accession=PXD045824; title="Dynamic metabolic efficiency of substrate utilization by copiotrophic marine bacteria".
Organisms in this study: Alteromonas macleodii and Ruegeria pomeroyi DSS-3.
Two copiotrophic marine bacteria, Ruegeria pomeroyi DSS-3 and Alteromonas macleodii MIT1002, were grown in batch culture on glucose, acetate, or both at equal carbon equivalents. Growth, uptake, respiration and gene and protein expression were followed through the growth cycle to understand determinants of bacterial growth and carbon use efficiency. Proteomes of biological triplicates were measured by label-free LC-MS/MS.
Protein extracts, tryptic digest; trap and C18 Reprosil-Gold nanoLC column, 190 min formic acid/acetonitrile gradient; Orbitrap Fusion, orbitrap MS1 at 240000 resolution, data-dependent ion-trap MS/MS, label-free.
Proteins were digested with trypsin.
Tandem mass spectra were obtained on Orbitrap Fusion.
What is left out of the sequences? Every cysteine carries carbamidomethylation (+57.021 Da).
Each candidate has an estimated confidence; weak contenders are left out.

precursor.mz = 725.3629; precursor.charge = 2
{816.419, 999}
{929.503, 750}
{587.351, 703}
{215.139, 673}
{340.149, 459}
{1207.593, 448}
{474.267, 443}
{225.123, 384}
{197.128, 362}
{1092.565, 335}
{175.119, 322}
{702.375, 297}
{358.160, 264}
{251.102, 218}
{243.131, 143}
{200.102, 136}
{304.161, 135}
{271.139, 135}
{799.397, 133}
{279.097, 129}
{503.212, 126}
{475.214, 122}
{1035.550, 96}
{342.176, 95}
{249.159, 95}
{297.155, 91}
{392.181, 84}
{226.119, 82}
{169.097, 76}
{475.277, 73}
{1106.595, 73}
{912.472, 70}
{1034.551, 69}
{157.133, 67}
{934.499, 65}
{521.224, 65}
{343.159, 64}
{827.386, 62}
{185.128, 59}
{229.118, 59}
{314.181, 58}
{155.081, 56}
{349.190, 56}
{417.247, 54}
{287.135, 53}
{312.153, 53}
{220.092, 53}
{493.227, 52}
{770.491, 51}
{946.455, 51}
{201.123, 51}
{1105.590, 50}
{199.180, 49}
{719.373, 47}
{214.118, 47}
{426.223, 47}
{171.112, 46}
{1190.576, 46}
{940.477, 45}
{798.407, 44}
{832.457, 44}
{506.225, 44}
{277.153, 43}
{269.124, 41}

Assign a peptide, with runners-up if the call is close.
{"ELDYLNDIGIER": 0.99}

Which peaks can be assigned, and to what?
175.12 (y1) | 304.16 (y2) | 417.25 (y3) | 474.27 (y4) | 587.35 (y5) | 702.38 (y6) | 816.42 (y7) | 929.50 (y8) | 1092.57 (y9) | 1207.59 (y10) | 243.13 (b2) | 358.16 (b3) | 521.22 (b4) | 287.14 (y2-NH3) | 798.41 (y7-H2O) | 799.40 (y7-NH3) | 912.47 (y8-NH3) | 1190.58 (y10-NH3) | 225.12 (b2-H2O) | 340.15 (b3-H2O) | 503.21 (b4-H2O) | 215.14 (a2) | 493.23 (a4) | 171.11 (int. IG) | 201.12 (int. LD-CO) | 229.12 (int. LD) | 249.16 (int. YL-CO) | 251.10 (int. DY-CO) | 277.15 (int. YL) | 279.10 (int. DY) | 343.16 (int. LND) | 392.18 (int. LDY) | 506.23 (int. DYLN)
Probably mixed in: AAAGAATTLEQLMAK/2 at m/z 723.88, with 214.12 (b3) | 271.14 (b4) | 342.18 (b5) | 349.19 (y3) | 719.37 (y6) | 832.46 (y7) | 1034.55 (y9) | 1105.59 (y10)